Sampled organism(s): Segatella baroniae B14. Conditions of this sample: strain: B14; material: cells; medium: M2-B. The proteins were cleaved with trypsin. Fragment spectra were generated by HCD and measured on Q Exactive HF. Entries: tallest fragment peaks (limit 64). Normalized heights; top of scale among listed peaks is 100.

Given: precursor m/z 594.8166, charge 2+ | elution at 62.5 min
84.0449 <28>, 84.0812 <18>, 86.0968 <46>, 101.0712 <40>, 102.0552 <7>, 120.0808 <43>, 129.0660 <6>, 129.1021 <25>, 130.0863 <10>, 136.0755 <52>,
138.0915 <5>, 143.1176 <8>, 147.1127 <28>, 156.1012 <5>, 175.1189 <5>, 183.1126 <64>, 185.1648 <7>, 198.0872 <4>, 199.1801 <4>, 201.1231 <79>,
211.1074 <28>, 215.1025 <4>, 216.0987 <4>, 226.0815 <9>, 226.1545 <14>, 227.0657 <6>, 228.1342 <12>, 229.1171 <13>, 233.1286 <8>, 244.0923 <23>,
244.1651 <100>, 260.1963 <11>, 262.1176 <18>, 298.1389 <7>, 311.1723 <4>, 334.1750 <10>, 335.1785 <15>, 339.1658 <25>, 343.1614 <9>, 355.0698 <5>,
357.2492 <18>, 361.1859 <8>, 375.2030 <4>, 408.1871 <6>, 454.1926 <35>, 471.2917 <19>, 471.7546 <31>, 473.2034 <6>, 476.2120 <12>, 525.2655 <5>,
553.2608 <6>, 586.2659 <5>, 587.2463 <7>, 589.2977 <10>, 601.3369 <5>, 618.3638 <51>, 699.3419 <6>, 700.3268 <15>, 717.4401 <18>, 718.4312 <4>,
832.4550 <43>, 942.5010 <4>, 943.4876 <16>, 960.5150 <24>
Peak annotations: 244.1651 [y2] | 201.1231 [a2] | 618.3638 [y5] | 86.0968 [Imm-L/I] | 120.0808 [Imm-F] | 832.4550 [y7] | 101.0712 [Imm-Q] | 454.1926 [b4-H2O] | 471.7546 [y8-H2O^2] | 211.1074 [b2-H2O] | 84.0449 [Imm-E-H2O] | 147.1127 [y1] | 129.1021 [y1-H2O] | 339.1658 [b3-H2O] | 960.5150 [y8] | 244.0923 [int(QD)] | 471.2917 [y4] | 357.2492 [y3] | 262.1176 [int(FN)] | 84.0812 [Imm-K-NH3] | 943.4876 [y8-NH3] | 700.3268 [b6-H2O] | 226.1545 [y2-H2O] | 229.1171 [b2] | 228.1342 [int(VQ)] | 476.2120 [int(DVFN)] | 130.0863 [y1-NH3] | 343.1614 [int(VQD)] | 361.1859 [int(VFN)] | 102.0552 [a1] | 553.2608 [b5-H2O] | 601.3369 [y5-NH3] | 216.0987 [int(QD-CO)] | 215.1025 [int(DV)] | 375.2030 [int(FNL)] | 942.5010 [y8-H2O]
Peptide matches:
* EVQDVFNLPK [99%]
Modifications: none; Formula: C54H85N13O17; Monoisotopic mass: 1187.6186 Da; Error: +0.0 ppm; Bonds covered: 7 of 9; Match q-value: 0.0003; Protein's organism: Segatella baroniae; Order not shown by the fragments: E1-V2, D4-V5